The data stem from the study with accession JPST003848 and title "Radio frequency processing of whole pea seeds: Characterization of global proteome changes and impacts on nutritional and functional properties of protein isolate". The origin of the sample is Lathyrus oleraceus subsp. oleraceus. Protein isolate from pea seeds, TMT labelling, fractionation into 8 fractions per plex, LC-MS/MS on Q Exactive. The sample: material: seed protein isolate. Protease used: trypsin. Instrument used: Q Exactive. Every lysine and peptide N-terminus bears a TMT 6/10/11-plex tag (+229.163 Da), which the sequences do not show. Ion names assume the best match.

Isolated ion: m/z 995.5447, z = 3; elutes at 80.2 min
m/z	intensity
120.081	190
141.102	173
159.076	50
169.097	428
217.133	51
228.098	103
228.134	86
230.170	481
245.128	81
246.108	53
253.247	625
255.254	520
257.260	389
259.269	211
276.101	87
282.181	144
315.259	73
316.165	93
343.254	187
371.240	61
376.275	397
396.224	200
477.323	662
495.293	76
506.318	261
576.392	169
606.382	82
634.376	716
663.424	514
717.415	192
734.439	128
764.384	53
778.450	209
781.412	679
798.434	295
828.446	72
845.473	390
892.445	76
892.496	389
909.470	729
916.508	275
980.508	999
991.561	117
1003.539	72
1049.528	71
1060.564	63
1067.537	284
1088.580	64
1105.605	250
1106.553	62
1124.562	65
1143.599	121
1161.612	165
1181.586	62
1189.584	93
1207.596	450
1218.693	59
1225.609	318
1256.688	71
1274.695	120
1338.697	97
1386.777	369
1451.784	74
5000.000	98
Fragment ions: 376.275 [y1 +K], 477.323 [y2 +T], 576.392 [y3 +V], 663.424 [y4 +S], 778.450 [y5 +D], 892.496 [y6 +N], 991.561 [y7 +V], 1105.605 [y8 +N], 1218.693 [y9 +I], 1386.777 [y11 +PA], 343.254 [b1 +L], 506.318 [b2 +Y], 634.376 [b3 +Q], 781.412 [b4 +M[Oxidation]], 909.470 [b5 +Q], 980.508 [b6 +A], 1067.537 [b7 +S], 1124.562 [b8 +G], 1225.609 [b9 +T], 1338.697 [b10 +L], 1451.784 [b11 +L], 1088.580 [y8-NH3], 717.415 [b4-CH4SO], 764.384 [b4-NH3], 845.473 [b5-CH4SO], 892.445 [b5-NH3], 916.508 [b6-CH4SO], 1003.539 [b7-CH4SO], 1049.528 [b7-H2O], 1060.564 [b8-CH4SO], 1106.553 [b8-H2O], 1161.612 [b9-CH4SO], 1207.596 [b9-H2O], 1274.695 [b10-CH4SO], 315.259 [a1], 606.382 [a3], 141.102 [PA-CO internal], 159.076 [AS internal], 169.097 [PA internal], 217.133 [FP-CO internal], 228.098 [SGT-H2O internal], 228.134 [IN internal], 245.128 [FP internal], 246.108 [SGT internal], 276.101 [QM[Oxidation] internal], 282.181 [PAI internal], 316.165 [FPA internal], 396.224 [PAIN internal], 495.293 [PAINV internal], 120.081 [immonium F], 230.170 [cleaved tag]
Putative IDs:
#1 LYQM[Oxidation]QASGTLLFPAINVNDSVTK: almost certain
Chemical formula: C128[13C]8H220N30[15N]2O40S | Precursor mass error: +0.9 ppm | Explained intensity: 81% | Bond coverage: 21 of 22 | Observed mass: 2983.612 Da | Residues whose order the peaks leave open: P13-A14